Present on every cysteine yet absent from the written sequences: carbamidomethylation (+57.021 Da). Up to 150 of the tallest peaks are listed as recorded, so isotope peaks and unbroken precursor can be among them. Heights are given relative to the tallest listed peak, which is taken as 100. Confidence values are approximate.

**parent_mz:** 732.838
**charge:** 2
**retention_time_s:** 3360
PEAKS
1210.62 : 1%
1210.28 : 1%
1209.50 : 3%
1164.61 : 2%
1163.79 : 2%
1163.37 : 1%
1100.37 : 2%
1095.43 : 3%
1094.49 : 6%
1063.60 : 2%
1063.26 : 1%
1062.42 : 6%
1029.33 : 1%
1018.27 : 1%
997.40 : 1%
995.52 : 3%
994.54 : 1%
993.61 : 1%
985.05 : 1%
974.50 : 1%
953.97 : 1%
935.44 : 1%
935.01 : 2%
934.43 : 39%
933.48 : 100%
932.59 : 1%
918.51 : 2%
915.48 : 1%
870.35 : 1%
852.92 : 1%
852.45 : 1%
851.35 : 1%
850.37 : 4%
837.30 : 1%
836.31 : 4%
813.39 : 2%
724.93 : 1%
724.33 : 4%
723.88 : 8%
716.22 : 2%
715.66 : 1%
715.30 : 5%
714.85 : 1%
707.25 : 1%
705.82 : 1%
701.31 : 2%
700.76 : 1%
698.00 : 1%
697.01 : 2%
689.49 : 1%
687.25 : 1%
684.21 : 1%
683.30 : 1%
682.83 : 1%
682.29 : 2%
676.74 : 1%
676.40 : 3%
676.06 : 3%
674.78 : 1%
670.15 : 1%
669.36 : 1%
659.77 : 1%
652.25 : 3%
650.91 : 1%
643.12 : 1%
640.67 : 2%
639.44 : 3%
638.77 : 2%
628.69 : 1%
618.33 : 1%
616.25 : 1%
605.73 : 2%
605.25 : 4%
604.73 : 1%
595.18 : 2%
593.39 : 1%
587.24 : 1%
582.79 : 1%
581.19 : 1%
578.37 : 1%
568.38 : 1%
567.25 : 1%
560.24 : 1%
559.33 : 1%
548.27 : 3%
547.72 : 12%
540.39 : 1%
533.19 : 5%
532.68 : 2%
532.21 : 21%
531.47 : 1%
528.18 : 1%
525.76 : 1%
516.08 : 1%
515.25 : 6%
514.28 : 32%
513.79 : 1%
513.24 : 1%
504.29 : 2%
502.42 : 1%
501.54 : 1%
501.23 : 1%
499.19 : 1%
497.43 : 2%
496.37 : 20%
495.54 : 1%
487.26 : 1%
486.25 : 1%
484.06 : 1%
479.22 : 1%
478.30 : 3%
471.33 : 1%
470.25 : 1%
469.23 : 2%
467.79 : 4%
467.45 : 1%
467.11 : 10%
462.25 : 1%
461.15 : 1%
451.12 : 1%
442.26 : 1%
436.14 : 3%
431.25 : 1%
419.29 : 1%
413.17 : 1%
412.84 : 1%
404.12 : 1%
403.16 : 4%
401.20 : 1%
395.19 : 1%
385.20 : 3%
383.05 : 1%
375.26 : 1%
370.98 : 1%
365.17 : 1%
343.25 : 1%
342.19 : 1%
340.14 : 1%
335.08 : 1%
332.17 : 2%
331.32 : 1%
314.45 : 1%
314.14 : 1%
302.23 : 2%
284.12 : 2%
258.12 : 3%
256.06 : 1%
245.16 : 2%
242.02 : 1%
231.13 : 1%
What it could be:
  TSLTEPPSGPYCR - 99%
Formula: C62H97N17O22S; Cleavages seen: 4 of 12; Neutral mass: 1463.661 Da
Fragment matches: 933.48 (y8), 934.43 (y8 iso1), 514.28 (b5-H2O), 532.21 (b5), 467.11 (y8++), 723.88 (precursor-H2O++), 1062.42 (y9), 515.25 (b5-H2O iso1), 836.31 (y7), 403.16 (b4), 385.20 (b4-H2O), 652.25 (y5), 813.39 (b8), 504.29 (a5), 284.12 (b3-H2O), 837.30 (y7 iso1), 1063.26 (y9 iso1), 404.12 (b4 iso1)

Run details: Species: Prymnesium parvum. Experimental condition: strain: 12B1; material: lyophilized cell pellet; extract: tryptic peptides (urea/SDS lysate). Proteins were digested with trypsin. Acquisition: CID on Orbitrap Fusion. Fragments were measured at unit resolution, so match them within 0.5 m/z.